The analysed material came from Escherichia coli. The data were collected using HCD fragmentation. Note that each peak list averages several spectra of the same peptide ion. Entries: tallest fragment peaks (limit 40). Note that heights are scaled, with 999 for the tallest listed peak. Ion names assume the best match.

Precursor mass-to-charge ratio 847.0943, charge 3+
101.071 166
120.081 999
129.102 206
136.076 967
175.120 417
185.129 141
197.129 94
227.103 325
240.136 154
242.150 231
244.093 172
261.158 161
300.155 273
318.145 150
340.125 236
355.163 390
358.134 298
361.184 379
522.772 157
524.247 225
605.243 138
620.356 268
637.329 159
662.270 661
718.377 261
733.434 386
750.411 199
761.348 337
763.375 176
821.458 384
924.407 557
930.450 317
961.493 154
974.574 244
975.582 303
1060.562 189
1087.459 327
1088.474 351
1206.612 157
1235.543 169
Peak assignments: 101.071 -> Q immonium; 136.076 -> Y immonium; 175.120 -> y(1); 244.093 -> b(2); 318.145 -> int LGM(+15.99); 340.125 -> b(3)-H2O; 358.134 -> b(3); 524.247 -> y(4); 637.329 -> y(5); 750.411 -> y(6); 763.375 -> y(13)++; 821.458 -> y(7)
Top hit: ENNIPYLGIC(+57.02)LGM(+15.99)QVALIDYAR
Match confidence: good, 90%
Molecular formula: C112H179N29O34S2 | Calculated monoisotopic mass: 2538.2611 Da | Explained intensity: 30% | Bond coverage: 8 of 21 | Taxon: Escherichia coli | Residues whose order the peaks leave open: E1-N2, I4-I9, C10-V15, D19-A21